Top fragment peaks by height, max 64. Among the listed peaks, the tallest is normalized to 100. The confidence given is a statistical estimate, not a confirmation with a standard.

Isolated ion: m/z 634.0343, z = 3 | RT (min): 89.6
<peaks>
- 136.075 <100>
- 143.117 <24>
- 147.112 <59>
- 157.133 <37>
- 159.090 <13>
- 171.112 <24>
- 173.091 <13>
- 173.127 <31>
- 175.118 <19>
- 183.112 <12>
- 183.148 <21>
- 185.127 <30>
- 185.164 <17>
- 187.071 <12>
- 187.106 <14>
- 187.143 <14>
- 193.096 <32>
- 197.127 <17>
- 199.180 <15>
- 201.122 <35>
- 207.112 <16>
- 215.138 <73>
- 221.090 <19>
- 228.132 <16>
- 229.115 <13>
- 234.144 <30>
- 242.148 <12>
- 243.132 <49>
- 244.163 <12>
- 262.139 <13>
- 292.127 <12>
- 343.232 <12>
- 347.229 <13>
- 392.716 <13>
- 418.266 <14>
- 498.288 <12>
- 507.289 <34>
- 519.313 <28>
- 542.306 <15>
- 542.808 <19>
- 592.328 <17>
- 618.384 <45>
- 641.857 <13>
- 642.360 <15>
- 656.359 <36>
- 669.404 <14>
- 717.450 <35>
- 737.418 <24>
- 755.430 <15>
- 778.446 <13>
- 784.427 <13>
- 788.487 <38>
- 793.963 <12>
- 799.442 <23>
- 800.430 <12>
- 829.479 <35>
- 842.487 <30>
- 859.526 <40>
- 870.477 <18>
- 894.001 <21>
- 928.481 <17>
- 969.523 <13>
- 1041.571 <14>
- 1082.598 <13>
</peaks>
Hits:
  LEAARKDGSIAAVVTALSK: very strong
Calculated mass: 1899.0789 Da
Intensity explained: 55%
Neutral mass: 1899.081 Da
Residues the ladder does not order: A4-K6, G8-S9
Matched peaks: {"215.138": "a2", "147.112": "y1", "243.132": "b2", "618.384": "y6", "859.526": "y9", "788.487": "y8", "157.133": "int IA-CO", "717.450": "y7", "829.479": "y17++", "201.122": "y4-NH3++", "842.487": "y9-NH3", "234.144": "y2", "185.127": "int IA", "519.313": "y5", "143.117": "int AV-CO", "171.112": "int AV", "894.001": "y18++", "592.328": "b12++", "928.481": "b9", "642.360": "b13++ M+1", "1041.571": "b10", "669.404": "b6", "418.266": "y4", "347.229": "y3", "392.716": "b7++", "173.091": "int TA", "641.857": "b13++", "784.427": "b7", "242.148": "int AAV", "793.963": "y16++"}

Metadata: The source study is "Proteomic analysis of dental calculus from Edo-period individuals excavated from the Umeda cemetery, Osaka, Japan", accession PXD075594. Sample details: organism: Homo sapiens; material: dental calculus (archaeological). Protein digestion was performed with trypsin. Fragmentation was carried out by HCD, with Q Exactive Plus as the instrument.